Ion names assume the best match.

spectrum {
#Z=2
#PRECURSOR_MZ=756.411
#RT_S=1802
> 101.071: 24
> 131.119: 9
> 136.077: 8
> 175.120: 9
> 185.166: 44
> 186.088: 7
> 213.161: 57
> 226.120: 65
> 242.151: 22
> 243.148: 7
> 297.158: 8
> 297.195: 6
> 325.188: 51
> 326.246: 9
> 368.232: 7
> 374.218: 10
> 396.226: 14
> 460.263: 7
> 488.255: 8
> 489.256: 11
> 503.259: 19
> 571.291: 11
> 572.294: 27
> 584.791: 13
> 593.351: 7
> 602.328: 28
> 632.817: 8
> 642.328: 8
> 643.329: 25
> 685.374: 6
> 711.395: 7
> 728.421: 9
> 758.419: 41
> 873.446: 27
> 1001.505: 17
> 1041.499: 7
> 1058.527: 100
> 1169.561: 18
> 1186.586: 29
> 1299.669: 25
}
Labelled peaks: 175.120: y1+ +R | 374.218: y3+ +QA | 503.259: y4+ +E | 602.328: y5+ +V | 758.419: y7+ +GV | 873.446: y8+ +D | 1001.505: y9+ +Q | 1058.527: y10+ +G | 1186.586: y11+ +Q | 1299.669: y12+ +L | 213.161: b2+ +IV | 326.246: b3+ +L | 1041.499: y10-NH3+ | 1169.561: y11-NH3+ | 584.791: y11-H2O++ | 185.166: a2+ | 186.088: int(QG) | 242.151: int(LQ) | 101.071: imm(Q)
Top hit: IVLQGQDGVVEQAR
Confidence: 99%
Formula: C64H110N20O22; Theoretical neutral mass: 1510.8104 Da; Intensity explained: 62%; Bonds covered: 10 of 13; Peptide ends: one end was not made by the enzyme; Order not fixed by the main ion series: I1-V2, G8-V9, Q12-A13

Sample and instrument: Origin (species): Saccharomyces cerevisiae. Sample details: material: mitochondria; method: Orbitrap Exploris 480, DDA positive mode. Digestion enzyme: trypsin.